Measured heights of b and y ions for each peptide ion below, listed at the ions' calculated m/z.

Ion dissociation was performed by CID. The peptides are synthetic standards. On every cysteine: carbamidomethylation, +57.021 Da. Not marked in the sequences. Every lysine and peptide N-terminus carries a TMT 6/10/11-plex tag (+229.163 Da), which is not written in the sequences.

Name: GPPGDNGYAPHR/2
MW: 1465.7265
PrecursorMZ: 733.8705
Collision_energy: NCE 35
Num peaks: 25
287.192 13 b1
312.178 1 y2
350.680 2 y6^2
384.244 4 b2
409.231 13 y3
480.268 8 y4
481.297 3 b3
538.319 3 b4
542.252 6 y10^2
590.778 40 y11^2
643.331 3 y5
646.815 5 b11^2
653.346 100 b5
700.353 9 y6
767.389 6 b6
814.395 99 y7
824.410 4 b7
929.422 2 y8
986.444 5 y9
987.473 16 b8
1058.510 37 b9
1083.497 9 y10
1155.563 1 b10
1180.549 20 y11
1292.622 23 b11

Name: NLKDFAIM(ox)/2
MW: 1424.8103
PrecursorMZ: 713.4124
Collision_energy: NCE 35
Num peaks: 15
279.137 2 y2
344.213 2 b1
457.297 2 b2
465.295 64 b4^2
497.243 3 y4
538.829 9 b5^2
574.347 52 b6^2
630.889 100 b7^2
814.555 2 b3
929.582 8 b4
969.528 2 y6
1076.651 2 b5
1082.612 2 y7
1147.688 4 b6
1260.772 2 b7

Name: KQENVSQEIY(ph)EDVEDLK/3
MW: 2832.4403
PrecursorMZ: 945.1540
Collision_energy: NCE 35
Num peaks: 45
294.218 2 b1^2
358.247 3 b2^2
367.218 1 y4^2
376.276 35 y1
416.753 1 y5^2
422.768 9 b3^2
479.790 21 b4^2
489.360 59 y2
529.324 20 b5^2
572.840 19 b6^2
587.428 14 b1
604.387 28 y3
636.869 35 b7^2
660.302 2 y8^2
701.391 100 b8^2
715.487 15 b2
716.844 11 y9^2
733.429 41 y4
757.933 44 b9^2
781.365 5 y10^2
832.498 42 y5
844.529 10 b3
845.395 7 y11^2
879.447 49 b10^2
888.911 8 y12^2
947.525 4 y6
958.572 10 b4
995.466 2 y14^2
1001.482 71 b12^2
1051.016 45 b13^2
1057.641 13 b5
1059.988 6 y15^2
1076.567 27 y7
1115.538 26 b14^2
1124.017 8 y16^2
1144.673 10 b6
1173.051 36 b15^2
1229.593 26 b16^2
1272.731 8 b7
1319.597 35 y8
1401.774 7 b8
1432.681 15 y9
1514.858 4 b9
1561.724 2 y10
1776.814 2 y12

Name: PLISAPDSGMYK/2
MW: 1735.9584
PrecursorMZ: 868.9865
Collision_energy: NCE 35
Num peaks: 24
327.223 1 b1
376.276 28 y1
440.307 52 b2
513.760 2 y7^2
539.339 11 y2
553.391 53 b3
592.795 1 y9^2
640.423 50 b4
670.380 4 y3
711.460 52 b5
727.401 7 y4
808.513 2 b6
814.433 84 y5
923.540 53 b7
929.460 6 y6
1010.572 4 b8
1026.513 100 y7
1067.593 4 b9
1097.550 27 y8
1184.582 70 y9
1198.634 7 b10
1297.666 19 y10
1361.697 7 b11
1410.750 3 y11

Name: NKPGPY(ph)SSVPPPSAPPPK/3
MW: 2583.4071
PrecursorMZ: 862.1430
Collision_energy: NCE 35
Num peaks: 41
285.694 2 y3^2
334.221 4 y4^2
344.213 1 b1
351.239 1 b2^2
369.739 2 y5^2
376.276 8 y1
461.782 5 y7^2
473.328 10 y2
476.803 1 b5^2
510.308 14 y8^2
558.834 100 y9^2
570.381 5 y3
608.369 1 y10^2
641.833 2 b7^2
651.885 2 y11^2
667.434 37 y4
685.349 3 b8^2
695.401 2 y12^2
701.471 9 b2
734.884 34 b9^2
738.471 5 y5
783.410 12 b10^2
798.524 12 b3
825.503 13 y6
831.936 8 b11^2
855.545 1 b4
893.953 1 y15^2
922.556 8 y7
923.979 3 b13^2
942.479 4 y16^2
959.497 7 b14^2
1008.024 2 b15^2
1019.609 8 y8
1056.550 2 b16^2
1116.661 34 y9
1121.108 2 y17^2
1215.730 2 y10
1282.660 1 b7
1389.794 1 y12
1468.760 45 b9
1565.813 3 b10

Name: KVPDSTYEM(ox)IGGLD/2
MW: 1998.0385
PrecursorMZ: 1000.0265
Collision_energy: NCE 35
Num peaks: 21
474.256 4 y5
587.428 23 b1
621.291 4 y6
625.363 10 b7^2
686.497 33 b2
689.885 46 b8^2
763.402 100 b9^2
819.944 90 b10^2
848.455 50 b11^2
876.966 69 b12^2
898.576 69 b4
913.397 4 y8
933.508 69 b13^2
985.608 2 b5
1086.656 10 b6
1101.477 8 y10
1249.719 15 b7
1313.557 13 y12
1378.762 19 b8
1412.625 4 y13
1525.797 6 b9

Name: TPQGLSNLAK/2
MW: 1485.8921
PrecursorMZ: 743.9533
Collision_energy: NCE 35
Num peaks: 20
331.218 38 b1
376.276 24 y1
447.313 26 y2
466.292 1 y7^2
530.322 1 y8^2
556.329 8 b3
560.397 15 y3
578.848 48 y9^2
613.351 9 b4
674.440 16 y4
726.435 20 b5
761.472 26 y5
813.467 7 b6
874.556 8 y6
927.510 10 b7
931.577 28 y7
1040.594 12 b8
1059.636 3 y8
1111.631 14 b9
1156.689 100 y9

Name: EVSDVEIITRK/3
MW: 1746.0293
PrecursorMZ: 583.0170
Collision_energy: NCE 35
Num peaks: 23
188.642 1 y1^2
317.216 1 y3^2
359.213 9 b1
373.758 2 y4^2
376.276 17 y1
430.300 83 y5^2
458.281 6 b2
494.821 2 y6^2
544.355 100 y7^2
545.313 71 b3
601.869 4 y8^2
633.424 2 y3
645.385 10 y9^2
660.340 70 b4
686.388 7 b10^2
694.919 46 y10^2
746.509 2 y4
759.409 26 b5
859.593 2 y5
888.451 44 b6
988.635 1 y6
1001.535 9 b7
1114.619 2 b8

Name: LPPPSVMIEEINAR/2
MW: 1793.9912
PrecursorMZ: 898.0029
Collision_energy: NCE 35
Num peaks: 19
343.254 26 b1
440.307 1 b2
473.283 4 y4
602.326 5 y5
629.827 6 y11^2
678.353 36 y12^2
726.879 100 y13^2
731.368 4 y6
820.513 2 b6
844.452 4 y7
975.493 5 y8
1074.561 2 y9
1161.593 1 y10
1193.680 2 b9
1258.646 11 y11
1322.723 2 b10
1355.699 7 y12
1435.807 2 b11
1452.752 81 y13

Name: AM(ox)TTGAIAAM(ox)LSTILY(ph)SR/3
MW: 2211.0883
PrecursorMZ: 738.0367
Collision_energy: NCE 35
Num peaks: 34
262.151 10 y2
301.207 4 b1
309.636 1 y4^2
416.702 3 y6^2
448.243 6 b2
460.218 4 y7^2
505.181 77 y3
516.760 7 y8^2
549.290 9 b3
590.278 100 y9^2
618.265 83 y4
625.796 42 y10^2
650.338 22 b4
661.315 17 y11^2
707.360 94 b5
731.349 33 y5
753.375 4 y13^2
778.397 16 b6
781.886 7 y14^2
832.396 36 y6
882.934 32 y16^2
891.481 30 b7
919.428 52 y7
956.451 6 y17^2
962.518 20 b8
1032.513 13 y8
1033.555 26 b9
1179.548 6 y9
1180.590 9 b10
1250.585 7 y10
1293.674 1 b11
1321.622 4 y11
1481.754 1 b13
1594.838 1 b14

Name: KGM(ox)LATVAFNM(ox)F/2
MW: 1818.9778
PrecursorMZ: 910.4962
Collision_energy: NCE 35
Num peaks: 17
427.165 18 y3
538.831 9 b6^2
574.233 18 y4
587.428 9 b1
588.365 27 b7^2
623.883 45 b8^2
645.270 27 y5
697.418 45 b9^2
744.339 18 y6
754.439 73 b10^2
827.957 100 b11^2
975.606 18 b5
1076.654 18 b6
1175.722 55 b7
1176.543 9 y10
1246.759 45 b8
1393.828 36 b9

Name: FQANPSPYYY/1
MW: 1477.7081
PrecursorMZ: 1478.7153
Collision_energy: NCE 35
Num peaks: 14
505.297 19 b2
576.334 20 b3
605.261 6 y4
690.377 91 b4
692.293 2 y5
787.430 13 b5
789.345 8 y6
874.462 66 b6
903.388 4 y7
971.515 2 b7
974.425 1 y8
1102.484 2 y9
1134.578 41 b8
1297.641 100 b9

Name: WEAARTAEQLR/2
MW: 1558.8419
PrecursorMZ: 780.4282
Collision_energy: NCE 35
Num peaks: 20
288.203 6 y2
416.262 100 y3
422.237 4 b5^2
437.249 2 y7^2
472.761 4 b6^2
508.280 43 b7^2
545.304 79 y4
572.807 32 y10^2
616.341 40 y5
636.830 58 b9^2
687.366 25 b4
693.372 70 b10^2
717.389 51 y6
843.467 25 b5
873.490 11 y7
944.515 11 b6
1015.564 49 y9
1144.607 98 y10
1272.653 15 b9
1385.737 57 b10